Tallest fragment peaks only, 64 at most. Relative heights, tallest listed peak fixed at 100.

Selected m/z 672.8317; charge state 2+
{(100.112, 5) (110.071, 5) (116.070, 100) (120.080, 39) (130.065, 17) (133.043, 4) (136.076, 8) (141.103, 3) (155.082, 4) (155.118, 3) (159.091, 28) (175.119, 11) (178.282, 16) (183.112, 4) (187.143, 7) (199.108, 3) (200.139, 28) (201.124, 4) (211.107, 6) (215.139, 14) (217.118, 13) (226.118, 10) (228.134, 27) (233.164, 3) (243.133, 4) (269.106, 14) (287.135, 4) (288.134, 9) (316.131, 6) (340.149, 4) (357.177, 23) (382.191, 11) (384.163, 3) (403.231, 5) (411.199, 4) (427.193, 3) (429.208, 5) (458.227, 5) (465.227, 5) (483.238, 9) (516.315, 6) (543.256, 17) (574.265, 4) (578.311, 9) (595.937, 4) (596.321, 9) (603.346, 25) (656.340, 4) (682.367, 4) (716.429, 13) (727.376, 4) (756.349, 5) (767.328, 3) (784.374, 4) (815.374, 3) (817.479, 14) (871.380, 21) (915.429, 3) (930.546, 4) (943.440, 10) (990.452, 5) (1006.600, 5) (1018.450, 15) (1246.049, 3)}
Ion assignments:
116.070 y(1) +P
217.118 y(2) +T
228.134 b(2) +NL
357.177 b(3) +E
543.256 b(4) +W
656.340 b(5) +I
727.376 b(6) +A
199.108 y(2)-H2O
211.107 b(2)-NH3
340.149 b(3)-NH3
200.139 a(2)
287.135 int. AGGT
159.091 imm(W)
Rank 1: NLEWIAGGTWTP (0.99)
Modified residues: none
Precursor error: -1.6 ppm
Explained intensity: 39%
Cleavages seen: 7 of 11
Protein: Collagen alpha-2(VI) chain (COL6A2, P12110)
Location: 693-704
Protein's organism: Homo sapiens
Residues whose order the peaks leave open: N1-L2, G7-W10

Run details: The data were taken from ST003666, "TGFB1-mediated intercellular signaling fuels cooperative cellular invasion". In terms of species, the sample is from Homo sapiens. Recorded for this sample: material: conditioned medium; strain: follower subpopulation. The enzyme used for digestion was trypsin. Peptides were fragmented with HCD and the spectra were recorded on Thermo Orbitrap Fusion Lumos Tribrid.